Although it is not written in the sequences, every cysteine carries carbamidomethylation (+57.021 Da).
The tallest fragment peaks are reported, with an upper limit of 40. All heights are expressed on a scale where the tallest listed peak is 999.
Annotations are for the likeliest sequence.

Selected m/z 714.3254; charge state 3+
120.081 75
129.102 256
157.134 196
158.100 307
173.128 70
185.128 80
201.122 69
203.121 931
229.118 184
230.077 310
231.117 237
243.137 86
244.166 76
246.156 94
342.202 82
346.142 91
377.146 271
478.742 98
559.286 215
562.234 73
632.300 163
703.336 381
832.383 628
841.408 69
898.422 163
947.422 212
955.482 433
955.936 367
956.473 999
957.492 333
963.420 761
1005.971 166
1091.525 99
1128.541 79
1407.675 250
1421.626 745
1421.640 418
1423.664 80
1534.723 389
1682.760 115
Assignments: y2 246.156, y5 632.300, y6 703.336, y7 832.383, y8 963.420, y9 1091.525, y12 1421.626, y13 1534.723, y14^2 841.408, y15^2 898.422, y16^2 955.936, b2 231.117, b3 346.142, y16-NH3^2 947.422, a2 203.121, internal-IS-CO 173.128, internal-IS 201.122, internal-DN 230.077, internal-DNF 377.146, immonium F 120.081
ID: MVDNFISENKMEAEQEAR [0.99]
Mods: none
Bonds covered: 11 of 17
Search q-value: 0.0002
Order not fixed by the main ion series: M1-V2, S7-N9, E14-E16, A17-R18

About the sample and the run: The study covers Spodoptera frugiperda and Trichoplusia ni. The sample: strain: High Five; material: cells; extract: tryptic peptides, high pH reversed-phase prefractionated; method: MaxQuant Andromeda peak list, HCD FTMS. Protease used: trypsin. Charge deconvolution was applied to those fragments whose charge was readable.